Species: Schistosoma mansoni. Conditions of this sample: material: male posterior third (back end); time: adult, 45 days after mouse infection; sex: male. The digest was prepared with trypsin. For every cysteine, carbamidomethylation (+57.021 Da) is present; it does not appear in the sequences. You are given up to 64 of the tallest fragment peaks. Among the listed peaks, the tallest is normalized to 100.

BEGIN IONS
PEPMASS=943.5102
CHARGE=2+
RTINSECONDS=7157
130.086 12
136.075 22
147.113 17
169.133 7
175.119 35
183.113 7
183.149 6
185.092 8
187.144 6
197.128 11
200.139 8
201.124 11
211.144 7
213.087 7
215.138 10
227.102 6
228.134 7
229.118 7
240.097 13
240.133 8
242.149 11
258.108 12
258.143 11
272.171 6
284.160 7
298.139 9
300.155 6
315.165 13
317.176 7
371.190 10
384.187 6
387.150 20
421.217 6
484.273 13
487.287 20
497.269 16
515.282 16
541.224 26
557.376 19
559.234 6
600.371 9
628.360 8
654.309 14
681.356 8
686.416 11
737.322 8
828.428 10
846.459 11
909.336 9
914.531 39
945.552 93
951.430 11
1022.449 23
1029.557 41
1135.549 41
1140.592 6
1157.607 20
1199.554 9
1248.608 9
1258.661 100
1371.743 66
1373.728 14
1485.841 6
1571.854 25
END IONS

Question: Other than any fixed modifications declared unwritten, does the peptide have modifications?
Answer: Negative.

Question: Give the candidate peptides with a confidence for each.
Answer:
* KADSIITQDVEEGILVR (99%)

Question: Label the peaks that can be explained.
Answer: 175.12: y1, 183.11: b2-NH3, 187.14: int(IT-CO), 197.13: int(IT-H2O), 200.14: b2, 201.12: int(SI), 215.14: int(IT), 229.12: int(VE), 298.14: b3-NH3, 300.16: int(EGI), 315.17: b3, 384.19: b4-H2O, 487.29: a5, 497.27: b5-H2O, 515.28: b5, 557.38: y5, 600.37: a6, 628.36: b6, 686.42: y6, 914.53: y8, 1029.56: y9, 1140.59: y10-NH3, 1157.61: y10, 1258.66: y11, 1371.74: y12, 1571.85: y14

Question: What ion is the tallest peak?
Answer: Peak m/z 1258.661 -> y11: the last 11 residues (TQDVEEGILVR), charge 1+.

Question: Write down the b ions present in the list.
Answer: b2, b3, b5 and b6.